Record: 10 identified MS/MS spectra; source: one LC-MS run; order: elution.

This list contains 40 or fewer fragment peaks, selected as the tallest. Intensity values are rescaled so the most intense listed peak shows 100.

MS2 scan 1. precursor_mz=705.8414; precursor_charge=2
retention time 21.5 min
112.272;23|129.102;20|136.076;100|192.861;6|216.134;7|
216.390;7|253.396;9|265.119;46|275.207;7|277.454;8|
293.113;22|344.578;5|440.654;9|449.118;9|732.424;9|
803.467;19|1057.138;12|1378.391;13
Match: YEEGEAGIEASKK (0.90)
Theoretical neutral mass: 1409.6674 Da | Bonds covered: 4 of 12 | Precursor neutral mass: 1409.668 Da
Marked peaks:
mz,ion
129.102,y1-H2O+
136.076,immonium Y
216.134,int(SK)
265.119,a2+
275.207,y2+
293.113,b2+
732.424,y7+
803.467,y8+

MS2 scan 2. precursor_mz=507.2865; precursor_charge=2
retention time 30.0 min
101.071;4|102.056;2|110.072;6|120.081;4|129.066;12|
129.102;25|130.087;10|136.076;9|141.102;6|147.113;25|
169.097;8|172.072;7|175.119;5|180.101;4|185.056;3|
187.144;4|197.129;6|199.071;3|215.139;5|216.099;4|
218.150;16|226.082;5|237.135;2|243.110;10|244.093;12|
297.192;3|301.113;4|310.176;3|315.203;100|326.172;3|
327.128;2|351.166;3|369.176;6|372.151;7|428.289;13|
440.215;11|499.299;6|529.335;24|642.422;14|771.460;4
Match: AGNEITLPAK (0.99)
Theoretical neutral mass: 1012.5553 Da | Bonds covered: 8 of 9 | Precursor neutral mass: 1012.558 Da
Marked peaks:
mz,ion
101.071,a2+
102.056,immonium E
129.066,b2+
129.102,y1-H2O+
130.087,y1-NH3+
141.102,int(PA-CO)
147.113,y1+
169.097,int(PA)
172.072,int(GN)
187.144,int(IT-CO)
197.129,int(IT-H2O)
215.139,int(IT)
216.099,int(NE-CO)
218.150,y2+
226.082,b3-NH3+
243.110,b3+
244.093,int(NE)
297.192,y3-H2O+
301.113,int(GNE)
315.203,y3+
372.151,b4+
428.289,y4+
529.335,y5+
642.422,y6+
771.460,y7+

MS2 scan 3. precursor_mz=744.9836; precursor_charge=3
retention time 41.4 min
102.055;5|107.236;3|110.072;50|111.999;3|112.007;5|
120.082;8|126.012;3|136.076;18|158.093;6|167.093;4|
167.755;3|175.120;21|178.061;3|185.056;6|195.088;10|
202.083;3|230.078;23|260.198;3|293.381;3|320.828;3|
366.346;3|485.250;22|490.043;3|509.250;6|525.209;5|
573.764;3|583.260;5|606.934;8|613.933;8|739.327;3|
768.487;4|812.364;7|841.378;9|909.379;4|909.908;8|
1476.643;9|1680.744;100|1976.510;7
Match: DNEGHGFSNEENRFDFYR (0.90)
Theoretical neutral mass: 2231.9257 Da | Bonds covered: 8 of 17 | Precursor neutral mass: 2231.929 Da
Marked peaks:
mz,ion
102.055,immonium E
110.072,immonium H
120.082,immonium F
136.076,immonium Y
158.093,y1-NH3+
167.093,int(GH-CO)
175.120,y1+
195.088,int(GH)
202.083,a2+
230.078,b2+
485.250,y3+
509.250,y7++
573.764,y8++
583.260,y4-NH3+
812.364,y12++
1476.643,y11+
1680.744,y13+

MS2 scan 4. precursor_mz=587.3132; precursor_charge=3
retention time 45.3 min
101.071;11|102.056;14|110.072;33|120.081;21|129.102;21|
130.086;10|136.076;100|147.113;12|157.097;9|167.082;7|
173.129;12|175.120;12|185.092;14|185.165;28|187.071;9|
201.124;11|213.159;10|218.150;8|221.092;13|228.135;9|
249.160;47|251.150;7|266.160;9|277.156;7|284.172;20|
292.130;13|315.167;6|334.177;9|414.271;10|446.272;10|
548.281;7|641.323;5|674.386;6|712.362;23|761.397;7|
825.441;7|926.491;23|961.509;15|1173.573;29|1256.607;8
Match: LYGAVTTQTIADELHK (0.99)
Theoretical neutral mass: 1758.9152 Da | Bonds covered: 8 of 15 | Precursor neutral mass: 1758.918 Da
Marked peaks:
mz,ion
101.071,immonium Q
102.056,immonium E
110.072,immonium H
129.102,y1-H2O+
130.086,y1-NH3+
136.076,immonium Y
147.113,y1+
173.129,int(VT-CO)
187.071,int(AD)
201.124,int(VT)
221.092,int(YG)
228.135,int(GAV)
249.160,a2+
251.150,int(LH)
266.160,y2-H2O+
277.156,b2+
284.172,y2+
292.130,int(YGA)
334.177,b3+
641.323,y5+
712.362,y6+
825.441,y7+
926.491,y8+

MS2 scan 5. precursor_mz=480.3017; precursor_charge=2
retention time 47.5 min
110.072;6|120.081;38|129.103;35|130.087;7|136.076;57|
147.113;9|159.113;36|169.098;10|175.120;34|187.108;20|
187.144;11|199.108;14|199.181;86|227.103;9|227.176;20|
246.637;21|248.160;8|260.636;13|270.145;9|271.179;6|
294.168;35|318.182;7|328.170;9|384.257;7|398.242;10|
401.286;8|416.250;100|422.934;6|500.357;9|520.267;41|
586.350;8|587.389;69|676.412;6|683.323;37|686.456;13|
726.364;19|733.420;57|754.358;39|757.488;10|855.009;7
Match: IIFGIPATK (0.98)
Theoretical neutral mass: 958.5852 Da | Bonds covered: 5 of 8 | Precursor neutral mass: 958.589 Da
Marked peaks:
mz,ion
120.081,immonium F
129.103,y1-H2O+
130.087,y1-NH3+
147.113,y1+
199.181,a2+
227.176,b2+
248.160,y2+
270.145,int(PAT)
318.182,int(IFG)
398.242,y4-H2O+
416.250,y4+
586.350,y6+
733.420,y7+
Probable second peptide in the scan: RHPEYAVSVLLR [z=3] - y1+ 175.120, b2+ 294.168, y3+ 401.286, y4+ 500.357, y5+ 587.389, b5+ 683.323, y6+ 686.456, b6+ 754.358, y7+ 757.488

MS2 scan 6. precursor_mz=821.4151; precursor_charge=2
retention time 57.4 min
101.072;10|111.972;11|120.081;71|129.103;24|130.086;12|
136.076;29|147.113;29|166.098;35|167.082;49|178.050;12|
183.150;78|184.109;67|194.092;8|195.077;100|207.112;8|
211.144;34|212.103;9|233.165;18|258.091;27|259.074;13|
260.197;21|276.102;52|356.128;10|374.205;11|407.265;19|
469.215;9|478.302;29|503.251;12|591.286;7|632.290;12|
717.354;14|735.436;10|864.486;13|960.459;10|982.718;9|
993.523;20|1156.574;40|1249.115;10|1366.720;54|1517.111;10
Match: QM(ox)PLYEESGLAFLK (0.99)
Theoretical neutral mass: 1640.8120 Da | Bonds covered: 9 of 13 | Precursor neutral mass: 1640.816 Da
Marked peaks:
mz,ion
101.072,a1+
120.081,immonium F
129.103,y1-H2O+
130.086,y1-NH3+
136.076,immonium Y
147.113,y1+
183.150,int(PL-CO)
211.144,int(PL)
212.103,b2-CH4SO+
258.091,b2-H2O+
259.074,b2-NH3+
260.197,y2+
276.102,b2+
356.128,b3-NH3+
374.205,int(PLY)
407.265,y3+
469.215,b4-NH3+
478.302,y4+
503.251,int(PLYE)
632.290,int(PLYEE)
735.436,y7+
864.486,y8+
993.523,y9+
1156.574,y10+
1366.720,y12+

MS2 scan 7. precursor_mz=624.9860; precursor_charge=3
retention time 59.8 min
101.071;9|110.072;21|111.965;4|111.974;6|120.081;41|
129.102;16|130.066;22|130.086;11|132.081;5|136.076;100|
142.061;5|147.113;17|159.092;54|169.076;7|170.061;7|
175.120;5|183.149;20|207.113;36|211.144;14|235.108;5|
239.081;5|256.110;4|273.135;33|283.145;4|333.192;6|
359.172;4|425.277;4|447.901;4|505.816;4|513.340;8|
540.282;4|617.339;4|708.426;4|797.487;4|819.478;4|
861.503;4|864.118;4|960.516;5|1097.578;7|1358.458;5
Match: NWFTQVHTIEGLNWK (0.90)
Theoretical neutral mass: 1871.9319 Da | Bonds covered: 5 of 14 | Precursor neutral mass: 1871.936 Da
Marked peaks:
mz,ion
101.071,immonium Q
110.072,immonium H
120.081,immonium F
129.102,y1-H2O+
130.086,y1-NH3+
147.113,y1+
159.092,immonium W
273.135,a2+
333.192,y2+
540.282,y9-H2O++
617.339,y5+
960.516,y8+
1097.578,y9+

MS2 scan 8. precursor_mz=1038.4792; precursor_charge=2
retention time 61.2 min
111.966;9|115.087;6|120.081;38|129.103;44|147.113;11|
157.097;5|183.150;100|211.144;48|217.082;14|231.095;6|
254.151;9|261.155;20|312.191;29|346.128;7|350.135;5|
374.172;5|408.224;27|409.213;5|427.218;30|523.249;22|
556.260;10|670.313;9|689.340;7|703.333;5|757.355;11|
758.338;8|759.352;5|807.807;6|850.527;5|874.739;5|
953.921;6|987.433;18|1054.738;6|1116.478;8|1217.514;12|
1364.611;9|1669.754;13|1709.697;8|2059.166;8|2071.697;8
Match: GVPLTDEFTETESFDFNK (0.99)
Theoretical neutral mass: 2074.9371 Da | Bonds covered: 13 of 17 | Precursor neutral mass: 2074.944 Da
Marked peaks:
mz,ion
120.081,immonium F
129.103,a2+
147.113,y1+
157.097,b2+
183.150,int(PL-CO)
211.144,int(PL)
217.082,int(TD)
231.095,int(TE)
254.151,b3+
261.155,y2+
312.191,int(PLT)
350.135,int(SFD)
408.224,y3+
427.218,int(PLTD)
523.249,y4+
556.260,int(PLTDE)
670.313,y5+
757.355,y6+
987.433,y8+
1116.478,y9+
1217.514,y10+
1364.611,y11+
1709.697,y14+

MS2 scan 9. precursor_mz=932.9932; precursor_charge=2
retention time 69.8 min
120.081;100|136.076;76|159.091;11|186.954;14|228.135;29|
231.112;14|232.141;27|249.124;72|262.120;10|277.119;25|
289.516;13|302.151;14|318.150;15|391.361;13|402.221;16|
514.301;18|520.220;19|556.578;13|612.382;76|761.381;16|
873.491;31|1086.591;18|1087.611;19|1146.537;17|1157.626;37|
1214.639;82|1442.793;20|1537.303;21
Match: EFFGGLGANVFNPALVGR (0.90)
Theoretical neutral mass: 1863.9632 Da | Bonds covered: 6 of 17 | Precursor neutral mass: 1863.972 Da
Marked peaks:
mz,ion
120.081,immonium F
228.135,int(GGL)
232.141,y2+
249.124,a2+
262.120,int(FN)
277.119,b2+
520.220,b5-H2O+
612.382,y6+
873.491,y8+
1086.591,y10+
1157.626,y11+

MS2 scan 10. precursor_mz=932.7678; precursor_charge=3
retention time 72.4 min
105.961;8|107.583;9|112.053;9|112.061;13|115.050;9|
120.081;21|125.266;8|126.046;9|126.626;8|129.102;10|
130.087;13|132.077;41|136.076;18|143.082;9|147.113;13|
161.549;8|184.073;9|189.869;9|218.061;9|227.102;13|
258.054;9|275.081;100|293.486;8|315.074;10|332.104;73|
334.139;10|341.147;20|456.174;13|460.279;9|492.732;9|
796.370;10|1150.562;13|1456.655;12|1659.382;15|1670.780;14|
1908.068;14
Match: NC(cam)GLIDPENIEDYIAHDGYFALEK (0.90)
Theoretical neutral mass: 2795.2749 Da | Bonds covered: 6 of 23 | Precursor neutral mass: 2795.282 Da
Marked peaks:
mz,ion
120.081,immonium F
129.102,y1-H2O+
130.087,y1-NH3+
136.076,immonium Y
147.113,y1+
218.061,int(C(cam)G)
227.102,int(PE)
258.054,b2-NH3+
275.081,b2+
315.074,b3-NH3+
332.104,b3+
341.147,int(PEN)
456.174,int(DPEN)
460.279,y4+
1150.562,y10+
1670.780,y14+

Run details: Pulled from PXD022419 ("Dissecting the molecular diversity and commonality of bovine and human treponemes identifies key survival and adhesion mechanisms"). Digested with trypsin. These spectra were measured on Q Exactive.